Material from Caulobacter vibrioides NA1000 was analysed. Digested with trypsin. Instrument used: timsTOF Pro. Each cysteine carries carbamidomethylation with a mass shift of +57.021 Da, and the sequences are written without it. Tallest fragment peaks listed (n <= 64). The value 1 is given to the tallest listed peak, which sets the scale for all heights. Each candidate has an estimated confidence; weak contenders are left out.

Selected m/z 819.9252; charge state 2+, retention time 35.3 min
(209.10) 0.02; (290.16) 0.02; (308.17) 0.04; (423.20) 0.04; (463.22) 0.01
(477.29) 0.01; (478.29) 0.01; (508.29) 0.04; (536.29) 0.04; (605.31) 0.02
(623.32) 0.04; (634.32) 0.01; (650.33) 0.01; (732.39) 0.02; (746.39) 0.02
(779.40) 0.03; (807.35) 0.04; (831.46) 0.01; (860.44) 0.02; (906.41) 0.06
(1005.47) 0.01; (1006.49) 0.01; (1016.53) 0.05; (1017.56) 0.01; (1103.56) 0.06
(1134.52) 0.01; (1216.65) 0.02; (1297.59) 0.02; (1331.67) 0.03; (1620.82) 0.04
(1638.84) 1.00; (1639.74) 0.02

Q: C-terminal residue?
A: Arginine, written R.

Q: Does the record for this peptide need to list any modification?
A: No, nothing to report.

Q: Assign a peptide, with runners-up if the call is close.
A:
- HAVDLSGVNSINWAR: 99%

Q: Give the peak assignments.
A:
m/z 209.10: b2+
m/z 290.16: b3-H2O+
m/z 308.17: b3+
m/z 423.20: b4+
m/z 508.29: a5+
m/z 536.29: b5+
m/z 605.31: b6-H2O+
m/z 623.32: b6+
m/z 746.39: y6+
m/z 779.40: b8+
m/z 860.44: y7+
m/z 1016.53: y9+
m/z 1103.56: y10+
m/z 1216.65: y11+
m/z 1331.67: y12+
m/z 1638.84: parent+
Looks chimeric with: LGVAYEVVCVNDGSR (2+, m/z 819.40): b7+ 732.39, b8+ 831.46, y8+ 906.41, y9+ 1005.47, y10+ 1134.52, y11+ 1297.59